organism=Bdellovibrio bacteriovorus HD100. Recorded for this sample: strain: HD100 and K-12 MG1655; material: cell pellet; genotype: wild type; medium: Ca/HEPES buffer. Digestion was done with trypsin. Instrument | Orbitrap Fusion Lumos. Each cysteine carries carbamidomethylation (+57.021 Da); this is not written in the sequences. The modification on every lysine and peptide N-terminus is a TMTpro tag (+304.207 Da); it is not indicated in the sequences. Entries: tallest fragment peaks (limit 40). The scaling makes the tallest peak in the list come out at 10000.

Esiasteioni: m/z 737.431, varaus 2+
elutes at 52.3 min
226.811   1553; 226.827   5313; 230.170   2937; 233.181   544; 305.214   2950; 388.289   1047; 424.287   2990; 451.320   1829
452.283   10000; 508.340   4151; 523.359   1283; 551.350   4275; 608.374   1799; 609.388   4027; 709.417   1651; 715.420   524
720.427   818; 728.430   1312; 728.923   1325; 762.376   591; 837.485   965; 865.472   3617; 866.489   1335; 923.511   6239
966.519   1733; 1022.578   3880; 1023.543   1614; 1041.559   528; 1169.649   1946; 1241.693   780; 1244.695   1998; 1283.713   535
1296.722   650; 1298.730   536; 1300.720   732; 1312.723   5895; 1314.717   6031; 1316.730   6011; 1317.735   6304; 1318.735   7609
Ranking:
1. FVGEQTGK, 99%
Mods: only the fixed ones; Theoretical neutral mass: 1472.8484 Da; Backbone bonds with an ion: 6 of 7; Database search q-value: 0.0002; Source protein: DNA ligase (ligA, Q6MRL9); Position in protein: 539-546; Neutral mass: 1472.847 Da; Stretches of unproven order: E4-Q5
Annotated peaks:
| m/z | ion |
|---|---|
| 452.283 | b1 |
| 923.511 | y6 |
| 551.350 | b2 |
| 508.340 | y2 |
| 609.388 | y3 |
| 1022.578 | y7 |
| 865.472 | b5 |
| 424.287 | a1 |
| 305.214 | tag ion |
| 451.320 | y1 |
| 608.374 | b3 |
| 966.519 | b6 |
| 1023.543 | b7 |
| 866.489 | y5 |
| 728.923 | parent-NH3 2+ |
| 728.430 | parent-H2O 2+ |
| 523.359 | a2 |
| 720.427 | y4-NH3 |